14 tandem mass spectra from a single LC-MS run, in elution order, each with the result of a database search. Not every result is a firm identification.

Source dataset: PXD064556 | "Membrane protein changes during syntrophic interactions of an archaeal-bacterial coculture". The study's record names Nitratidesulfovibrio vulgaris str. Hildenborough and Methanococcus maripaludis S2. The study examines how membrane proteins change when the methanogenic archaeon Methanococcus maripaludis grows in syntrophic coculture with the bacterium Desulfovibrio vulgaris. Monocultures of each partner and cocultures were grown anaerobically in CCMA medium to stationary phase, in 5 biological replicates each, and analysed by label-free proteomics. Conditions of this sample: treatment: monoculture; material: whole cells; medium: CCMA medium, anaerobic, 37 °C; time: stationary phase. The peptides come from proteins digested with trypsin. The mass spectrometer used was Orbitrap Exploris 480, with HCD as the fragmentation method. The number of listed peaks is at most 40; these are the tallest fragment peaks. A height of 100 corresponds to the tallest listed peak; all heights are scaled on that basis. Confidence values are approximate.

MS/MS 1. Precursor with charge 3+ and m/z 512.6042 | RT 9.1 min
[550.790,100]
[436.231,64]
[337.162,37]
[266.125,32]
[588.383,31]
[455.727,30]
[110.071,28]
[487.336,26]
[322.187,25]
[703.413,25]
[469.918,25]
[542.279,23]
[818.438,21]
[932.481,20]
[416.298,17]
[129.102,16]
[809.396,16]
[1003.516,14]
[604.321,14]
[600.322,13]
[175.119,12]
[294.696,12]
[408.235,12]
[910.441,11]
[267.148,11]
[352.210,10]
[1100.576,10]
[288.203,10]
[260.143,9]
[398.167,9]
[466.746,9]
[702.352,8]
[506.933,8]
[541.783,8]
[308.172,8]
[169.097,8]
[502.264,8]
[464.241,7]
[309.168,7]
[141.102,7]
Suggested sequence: AGHAVPANDDTAKLR
Confidence: near certain, 99%
Peaks accounted for:
Imm-H: 110.071
internal PA-28: 141.102
internal PA: 169.097
y(1): 175.119
b(3): 266.125
b(6)^2+: 267.148
y(2): 288.203
y(5)^2+: 294.696
internal HAV: 308.172
a(4): 309.168
b(4): 337.162
y(6)^2+: 352.210
internal PAND: 398.167
a(5): 408.235
y(3): 416.298
b(5): 436.231
y(8)^2+: 466.746
y(13)^3+: 469.918
y(4): 487.336
y(9)^2+: 502.264
parent-17^3+: 506.933
y(10)-18^2+: 541.783
y(10)-17^2+: 542.279
y(10)^2+: 550.790
y(5): 588.383
y(11)^2+: 600.322
b(7): 604.321
y(6): 703.413
y(7): 818.438
y(8): 932.481
y(9): 1003.516
y(10): 1100.576

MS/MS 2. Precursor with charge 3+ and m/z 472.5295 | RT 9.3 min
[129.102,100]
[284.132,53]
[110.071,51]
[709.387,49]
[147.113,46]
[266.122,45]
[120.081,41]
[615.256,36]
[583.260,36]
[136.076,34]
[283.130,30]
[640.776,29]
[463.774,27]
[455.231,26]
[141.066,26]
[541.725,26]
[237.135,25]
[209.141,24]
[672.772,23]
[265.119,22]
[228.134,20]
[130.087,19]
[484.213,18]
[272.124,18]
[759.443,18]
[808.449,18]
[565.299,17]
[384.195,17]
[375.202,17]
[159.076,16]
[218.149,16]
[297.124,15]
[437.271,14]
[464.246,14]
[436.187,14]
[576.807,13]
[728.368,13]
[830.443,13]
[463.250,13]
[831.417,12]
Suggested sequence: ADFDDREESM(+15.99)GK
Confidence: very likely, 90%
Peaks accounted for:
Imm-F: 120.081
y(1)-18: 129.102
y(1)-17: 130.087
y(1): 147.113
a(2): 159.076
y(8)^2+: 484.213
y(9)^2+: 541.725
y(10)-64^2+: 583.260
y(10)^2+: 615.256
y(11)-64^2+: 640.776
y(11)^2+: 672.772

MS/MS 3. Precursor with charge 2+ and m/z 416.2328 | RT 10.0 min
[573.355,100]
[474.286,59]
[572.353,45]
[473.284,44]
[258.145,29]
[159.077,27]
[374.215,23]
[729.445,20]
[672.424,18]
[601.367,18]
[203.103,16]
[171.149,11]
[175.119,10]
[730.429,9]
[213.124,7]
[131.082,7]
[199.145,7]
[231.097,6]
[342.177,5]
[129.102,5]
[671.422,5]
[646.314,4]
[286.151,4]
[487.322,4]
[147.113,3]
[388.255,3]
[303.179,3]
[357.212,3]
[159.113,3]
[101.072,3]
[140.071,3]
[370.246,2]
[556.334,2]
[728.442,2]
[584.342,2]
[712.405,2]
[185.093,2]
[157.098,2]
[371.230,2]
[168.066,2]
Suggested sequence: TENVQIK
Confidence: very likely, 90%
Peaks accounted for:
Imm-Q: 101.072
y(1)-18: 129.102
y(1): 147.113
a(2): 203.103
b(2): 231.097
y(3)-18: 370.246
y(3)-17: 371.230
y(3): 388.255
y(4): 487.322
y(5)-17: 584.342
y(5): 601.367
y(6)-18: 712.405
Further peaks fit a co-eluting peptide: TGVVVAQR, 2+, precursor 415.25. Ions: b(2) 159.077, y(1) 175.119, b(3) 258.145, y(2) 303.179, b(4) 357.212, y(3) 374.215, y(4) 473.284, y(5) 572.353, y(6) 671.422, y(7) 728.442

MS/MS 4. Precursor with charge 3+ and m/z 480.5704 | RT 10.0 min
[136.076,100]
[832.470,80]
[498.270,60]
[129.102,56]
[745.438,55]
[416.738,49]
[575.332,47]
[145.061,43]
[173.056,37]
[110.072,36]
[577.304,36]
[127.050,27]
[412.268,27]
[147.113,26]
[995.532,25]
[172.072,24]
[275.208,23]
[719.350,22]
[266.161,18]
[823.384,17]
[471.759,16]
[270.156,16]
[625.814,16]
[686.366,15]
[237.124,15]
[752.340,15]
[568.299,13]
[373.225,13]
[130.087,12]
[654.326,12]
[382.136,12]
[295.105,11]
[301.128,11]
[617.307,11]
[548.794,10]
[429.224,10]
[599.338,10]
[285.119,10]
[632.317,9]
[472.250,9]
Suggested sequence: DGNGTYSGIYHKK
Confidence: near certain, 99%
Peaks accounted for:
Imm-H: 110.072
y(1)-18: 129.102
y(1)-17: 130.087
Imm-Y: 136.076
a(2): 145.061
y(1): 147.113
internal GN: 172.072
b(2): 173.056
internal HK: 266.161
y(2): 275.208
internal YH: 301.128
y(6)^2+: 373.225
y(3): 412.268
y(7)^2+: 416.738
internal YHK: 429.224
y(8)^2+: 498.270
y(9)^2+: 548.794
y(10)-18^2+: 568.299
y(4): 575.332
y(10)^2+: 577.304
y(11)-17^2+: 625.814
y(12)-17^2+: 654.326
y(6): 745.438
y(7): 832.470
y(8): 995.532

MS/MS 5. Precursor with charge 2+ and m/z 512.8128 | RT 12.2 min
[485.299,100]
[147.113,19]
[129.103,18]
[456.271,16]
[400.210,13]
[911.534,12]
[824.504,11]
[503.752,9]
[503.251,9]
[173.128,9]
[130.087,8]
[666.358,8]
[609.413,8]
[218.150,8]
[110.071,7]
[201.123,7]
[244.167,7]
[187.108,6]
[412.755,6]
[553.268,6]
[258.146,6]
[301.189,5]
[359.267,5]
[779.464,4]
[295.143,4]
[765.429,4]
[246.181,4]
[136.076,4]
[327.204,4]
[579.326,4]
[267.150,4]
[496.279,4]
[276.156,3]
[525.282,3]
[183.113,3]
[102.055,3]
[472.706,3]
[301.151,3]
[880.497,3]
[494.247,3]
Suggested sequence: LSSQHILVK
Confidence: near certain, 99%
Peaks accounted for:
Imm-H: 110.071
y(1)-18: 129.103
y(1)-17: 130.087
y(1): 147.113
a(2): 173.128
b(2)-18: 183.113
b(2): 201.123
y(2): 246.181
y(3): 359.267
y(7)^2+: 412.755
y(8)^2+: 456.271
a(5): 525.282
b(5): 553.268
y(5): 609.413
b(6): 666.358
y(7): 824.504
y(8): 911.534

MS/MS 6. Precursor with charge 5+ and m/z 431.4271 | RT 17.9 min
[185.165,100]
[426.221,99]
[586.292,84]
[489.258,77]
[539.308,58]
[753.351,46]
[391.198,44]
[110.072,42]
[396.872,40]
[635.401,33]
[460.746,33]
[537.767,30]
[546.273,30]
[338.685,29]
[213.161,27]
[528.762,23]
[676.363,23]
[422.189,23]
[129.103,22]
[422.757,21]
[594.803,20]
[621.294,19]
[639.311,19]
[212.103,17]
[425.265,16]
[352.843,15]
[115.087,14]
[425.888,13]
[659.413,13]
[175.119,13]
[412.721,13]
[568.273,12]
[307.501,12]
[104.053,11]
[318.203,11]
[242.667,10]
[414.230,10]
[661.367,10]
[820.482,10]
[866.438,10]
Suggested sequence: VILEHTSANPNGPFHIGHGR
Confidence: very likely, 90%
Peaks accounted for:
Imm-H: 110.072
y(1): 175.119
a(2): 185.165
internal NP: 212.103
b(2): 213.161
y(8)^3+: 307.501
y(6)^2+: 338.685
y(11)^3+: 396.872
y(4): 426.221
y(8)^2+: 460.746
y(9)^2+: 489.258
y(10)-17^2+: 537.767
y(5): 539.308
y(10)^2+: 546.273
y(11)-17^2+: 586.292
y(11)^2+: 594.803
y(6): 676.363

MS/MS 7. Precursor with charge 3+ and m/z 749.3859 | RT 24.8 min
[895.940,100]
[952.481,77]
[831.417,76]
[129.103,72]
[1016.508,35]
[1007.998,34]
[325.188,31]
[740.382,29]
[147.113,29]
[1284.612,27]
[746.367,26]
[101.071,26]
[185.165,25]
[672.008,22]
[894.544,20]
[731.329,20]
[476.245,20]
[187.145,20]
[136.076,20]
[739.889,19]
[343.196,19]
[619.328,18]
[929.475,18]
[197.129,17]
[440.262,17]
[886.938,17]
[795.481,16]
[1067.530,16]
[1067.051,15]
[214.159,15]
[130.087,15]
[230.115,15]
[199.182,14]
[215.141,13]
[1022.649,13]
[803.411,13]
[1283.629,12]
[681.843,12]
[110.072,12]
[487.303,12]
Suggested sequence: LTQIEGLENRYPDQISGGQK
Confidence: near certain, 99%
Peaks accounted for:
Imm-Q: 101.071
y(1)-18: 129.103
y(1)-17: 130.087
Imm-Y: 136.076
y(1): 147.113
a(2): 187.145
b(2)-18: 197.129
b(2): 215.141
y(5)-17^2+: 230.115
b(3)-18: 325.188
b(3): 343.196
y(5): 476.245
y(12)^2+: 681.843
y(13)^2+: 746.367
y(15)^2+: 831.417
y(16)-18^2+: 886.938
y(16)^2+: 895.940
y(9): 929.475
y(17)^2+: 952.481
y(18)-17^2+: 1007.998
y(18)^2+: 1016.508
y(19)^2+: 1067.051

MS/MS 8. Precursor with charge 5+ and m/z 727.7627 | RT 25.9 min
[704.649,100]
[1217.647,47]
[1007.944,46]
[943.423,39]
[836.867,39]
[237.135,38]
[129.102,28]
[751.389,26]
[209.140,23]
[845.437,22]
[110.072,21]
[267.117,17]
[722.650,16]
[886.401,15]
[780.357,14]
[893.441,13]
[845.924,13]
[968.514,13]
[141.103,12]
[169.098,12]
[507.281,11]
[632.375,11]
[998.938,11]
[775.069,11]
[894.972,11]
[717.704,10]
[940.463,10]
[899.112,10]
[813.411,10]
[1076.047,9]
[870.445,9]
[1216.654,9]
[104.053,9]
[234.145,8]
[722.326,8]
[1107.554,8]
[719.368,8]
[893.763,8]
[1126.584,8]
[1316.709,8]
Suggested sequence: MYFKVDGVSGNNATSQFVGHDTTREYLKSQVR
Confidence: toss-up, 60%
Peaks accounted for:
Imm-M: 104.053
Imm-H: 110.072
a(2): 267.117
y(18)^3+: 717.704
y(19)^3+: 751.389
y(20)^3+: 775.069
y(14)^2+: 845.437
y(15)^2+: 894.972
y(24)^3+: 899.112
b(8): 940.463
y(16)^2+: 968.514
y(18)^2+: 1076.047
y(19)^2+: 1126.584

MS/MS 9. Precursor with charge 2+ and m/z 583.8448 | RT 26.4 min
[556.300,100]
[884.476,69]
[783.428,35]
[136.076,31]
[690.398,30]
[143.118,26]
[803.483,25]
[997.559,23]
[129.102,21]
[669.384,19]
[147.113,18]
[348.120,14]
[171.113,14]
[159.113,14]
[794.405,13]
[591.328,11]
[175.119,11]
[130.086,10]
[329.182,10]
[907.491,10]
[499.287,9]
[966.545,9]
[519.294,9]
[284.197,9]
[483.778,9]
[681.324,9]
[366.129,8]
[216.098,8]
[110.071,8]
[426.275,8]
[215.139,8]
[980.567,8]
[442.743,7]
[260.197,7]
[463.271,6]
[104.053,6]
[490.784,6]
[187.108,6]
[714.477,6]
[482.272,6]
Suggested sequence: SVEHIDLLIK
Confidence: near certain, 99%
Peaks accounted for:
Imm-H: 110.071
y(1)-18: 129.102
y(1)-17: 130.086
y(1): 147.113
a(2): 159.113
b(2): 187.108
y(2): 260.197
y(7)^2+: 426.275
b(6): 681.324
y(6): 714.477
b(7): 794.405
b(8): 907.491

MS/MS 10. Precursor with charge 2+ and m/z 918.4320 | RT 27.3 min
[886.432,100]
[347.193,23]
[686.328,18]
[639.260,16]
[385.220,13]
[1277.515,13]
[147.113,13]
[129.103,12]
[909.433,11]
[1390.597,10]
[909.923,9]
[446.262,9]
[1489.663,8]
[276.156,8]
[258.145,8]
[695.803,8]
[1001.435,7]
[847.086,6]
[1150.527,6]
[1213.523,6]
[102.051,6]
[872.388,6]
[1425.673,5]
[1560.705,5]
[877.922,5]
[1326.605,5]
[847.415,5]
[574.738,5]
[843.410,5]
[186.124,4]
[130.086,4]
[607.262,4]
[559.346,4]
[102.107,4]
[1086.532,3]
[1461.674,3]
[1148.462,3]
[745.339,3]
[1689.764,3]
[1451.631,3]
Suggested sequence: RIDWDGEEM(+15.99)ELVAEK
Confidence: near certain, 99%
Peaks accounted for:
y(1)-18: 129.103
y(1)-17: 130.086
y(1): 147.113
y(2)-18: 258.145
y(2): 276.156
y(3): 347.193
b(3): 385.220
y(4): 446.262
y(5): 559.346
b(9)^2+: 574.738
b(10)^2+: 639.260
b(5): 686.328
b(11)^2+: 695.803
b(12)^2+: 745.339
b(7): 872.388
parent-64^2+: 886.432
parent-18^2+: 909.433
parent-17^2+: 909.923
b(8): 1001.435
y(10)-64: 1086.532
b(9): 1148.462
y(10): 1150.527
b(10): 1277.515
b(11)-64: 1326.605
b(11): 1390.597
b(12)-64: 1425.673
y(12): 1451.631
a(12): 1461.674
b(12): 1489.663
b(13): 1560.705

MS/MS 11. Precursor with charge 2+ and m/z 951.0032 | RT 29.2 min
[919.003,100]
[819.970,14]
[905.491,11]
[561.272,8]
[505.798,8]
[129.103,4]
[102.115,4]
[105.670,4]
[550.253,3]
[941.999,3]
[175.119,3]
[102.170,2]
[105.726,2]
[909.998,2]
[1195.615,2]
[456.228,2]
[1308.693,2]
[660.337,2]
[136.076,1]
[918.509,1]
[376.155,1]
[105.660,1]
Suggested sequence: M(+15.99)DISIISDRNNPLLQR
Confidence: very likely, 90%
Peaks accounted for:
y(1): 175.119
b(3): 376.155
y(8)^2+: 505.798
y(14)^2+: 819.970
parent-64^2+: 919.003
parent-18^2+: 941.999
y(10)-17: 1195.615
y(11)-17: 1308.693

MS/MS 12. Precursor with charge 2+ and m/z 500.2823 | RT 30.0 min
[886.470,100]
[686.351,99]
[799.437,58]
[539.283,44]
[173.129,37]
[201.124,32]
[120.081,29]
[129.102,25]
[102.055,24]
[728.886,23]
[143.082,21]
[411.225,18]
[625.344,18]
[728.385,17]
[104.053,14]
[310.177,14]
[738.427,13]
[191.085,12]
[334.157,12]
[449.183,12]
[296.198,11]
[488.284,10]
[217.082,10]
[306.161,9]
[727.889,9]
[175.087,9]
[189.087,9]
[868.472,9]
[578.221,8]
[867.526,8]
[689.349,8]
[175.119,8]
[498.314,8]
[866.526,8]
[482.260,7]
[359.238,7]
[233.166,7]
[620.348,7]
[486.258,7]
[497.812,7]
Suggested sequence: ISIFGATYK
Confidence: near certain, 99%
Peaks accounted for:
Imm-F: 120.081
y(1)-18: 129.102
a(2): 173.129
b(2): 201.124
b(3)-18: 296.198
y(2): 310.177
y(3): 411.225
y(4): 482.260
y(5): 539.283
y(6): 686.351
y(7): 799.437
y(8): 886.470
Further peaks fit a co-eluting peptide: FWDEIESMSEEDKKIHEAIR, 5+, precursor 499.24. Ions: y(1) 175.119, b(2) 334.157, y(3) 359.238, b(3) 449.183, y(4) 488.284, b(4) 578.221, y(5) 625.344, y(6) 738.427, y(7) 866.526

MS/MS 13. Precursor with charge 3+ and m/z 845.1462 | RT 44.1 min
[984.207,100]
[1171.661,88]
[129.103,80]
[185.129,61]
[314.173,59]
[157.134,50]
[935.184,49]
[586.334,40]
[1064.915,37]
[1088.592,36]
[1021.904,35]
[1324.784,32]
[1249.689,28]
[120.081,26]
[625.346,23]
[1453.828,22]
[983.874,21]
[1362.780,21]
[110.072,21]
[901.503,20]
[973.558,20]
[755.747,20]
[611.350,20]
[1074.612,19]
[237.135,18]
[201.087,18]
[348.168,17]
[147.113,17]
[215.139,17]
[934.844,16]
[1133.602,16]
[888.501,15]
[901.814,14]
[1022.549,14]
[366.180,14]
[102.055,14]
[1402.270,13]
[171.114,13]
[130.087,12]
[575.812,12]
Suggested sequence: LKEEFKDFLVIPTSAEIELALK
Confidence: very likely, 90%
Peaks accounted for:
Imm-E: 102.055
Imm-F: 120.081
y(1)-18: 129.103
y(1)-17: 130.087
y(1): 147.113
internal AEI: 314.173
b(9)^2+: 575.812
y(11)^2+: 586.334
b(10)^2+: 625.346
y(9): 973.558
y(10): 1074.612
b(9)-17: 1133.602
y(11): 1171.661
b(10): 1249.689
b(11): 1362.780

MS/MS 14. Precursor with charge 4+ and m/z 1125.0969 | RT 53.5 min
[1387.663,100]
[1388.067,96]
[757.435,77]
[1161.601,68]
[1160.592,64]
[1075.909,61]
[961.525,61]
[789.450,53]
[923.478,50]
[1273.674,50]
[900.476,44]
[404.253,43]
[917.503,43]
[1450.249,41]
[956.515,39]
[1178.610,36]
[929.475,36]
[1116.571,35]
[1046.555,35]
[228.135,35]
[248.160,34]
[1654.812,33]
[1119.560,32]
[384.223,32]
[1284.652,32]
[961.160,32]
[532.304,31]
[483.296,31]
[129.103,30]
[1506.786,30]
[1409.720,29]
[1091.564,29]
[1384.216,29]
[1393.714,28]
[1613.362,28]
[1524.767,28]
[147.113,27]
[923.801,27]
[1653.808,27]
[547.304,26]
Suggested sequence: SSEIVKDKNKFLFDFISDEIIDNSILNVLNEQGTVQGVTK
Confidence: very likely, 90%
Peaks accounted for:
y(1)-18: 129.103
y(1): 147.113
y(2): 248.160
internal VQGV: 384.223
y(4): 404.253
y(5): 532.304
y(8): 789.450
y(9)-17: 900.476
y(9): 917.503
b(16)^2+: 956.515
y(10): 1046.555
y(11): 1160.592
y(11) 13C: 1161.601
b(20)^2+: 1178.610
y(12): 1273.674
y(24)-18^2+: 1284.652
b(24)-18^2+: 1384.216